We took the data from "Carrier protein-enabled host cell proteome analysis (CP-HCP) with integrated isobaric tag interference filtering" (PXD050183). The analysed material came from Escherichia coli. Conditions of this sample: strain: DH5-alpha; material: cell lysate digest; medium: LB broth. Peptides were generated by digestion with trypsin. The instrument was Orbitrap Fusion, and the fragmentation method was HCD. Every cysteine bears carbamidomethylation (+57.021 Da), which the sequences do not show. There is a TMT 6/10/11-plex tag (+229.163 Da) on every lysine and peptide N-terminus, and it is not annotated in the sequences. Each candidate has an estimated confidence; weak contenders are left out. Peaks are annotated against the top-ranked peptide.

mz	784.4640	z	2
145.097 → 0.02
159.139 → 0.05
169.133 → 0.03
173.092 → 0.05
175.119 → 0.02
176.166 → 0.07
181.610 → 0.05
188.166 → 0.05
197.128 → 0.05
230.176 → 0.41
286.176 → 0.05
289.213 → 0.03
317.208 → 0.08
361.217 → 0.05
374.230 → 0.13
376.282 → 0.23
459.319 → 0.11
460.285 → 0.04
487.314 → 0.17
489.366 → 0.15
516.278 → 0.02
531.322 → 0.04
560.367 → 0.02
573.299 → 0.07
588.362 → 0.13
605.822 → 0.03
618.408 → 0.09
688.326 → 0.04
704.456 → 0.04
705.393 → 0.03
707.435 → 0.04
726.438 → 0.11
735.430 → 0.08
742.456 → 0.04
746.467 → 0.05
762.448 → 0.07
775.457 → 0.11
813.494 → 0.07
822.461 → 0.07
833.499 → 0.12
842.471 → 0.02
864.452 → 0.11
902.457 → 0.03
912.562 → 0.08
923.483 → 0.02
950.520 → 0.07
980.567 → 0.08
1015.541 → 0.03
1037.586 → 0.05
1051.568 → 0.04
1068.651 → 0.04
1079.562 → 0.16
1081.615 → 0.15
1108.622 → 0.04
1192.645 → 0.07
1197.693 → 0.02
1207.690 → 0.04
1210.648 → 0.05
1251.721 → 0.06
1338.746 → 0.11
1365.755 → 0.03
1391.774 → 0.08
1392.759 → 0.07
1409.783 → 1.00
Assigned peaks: 376.282 (y1), 489.366 (y2), 618.408 (y3), 746.467 (y4), 833.499 (y5), 980.567 (y6), 1081.615 (y7), 1251.721 (y9), 317.208 (b1), 374.230 (b2), 487.314 (b3), 588.362 (b4), 735.430 (b5), 822.461 (b6), 950.520 (b7), 1079.562 (b8), 1192.645 (b9), 289.213 (a1), 459.319 (a3), 560.367 (a4), 707.435 (a5), 1051.568 (a8), 775.457 (prec-H2O^2)
Best hit: SGITFSQELK
Confidence in the match: 99%
Mods: only the fixed ones; Elemental formula: C65[13C]8H120N14[15N]2O21; Monoisotopic mass: 1566.9023 Da; Mass error: +7.1 ppm; Cleavages seen: 9 of 9; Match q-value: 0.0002; Protein match: 3-oxoacyl-[acyl-carrier-protein] synthase 1 (fabB, P0A953); Residues: 31-40; Taxon: Escherichia coli; Observed mass: 1566.913 Da; Residues whose order the peaks leave open: none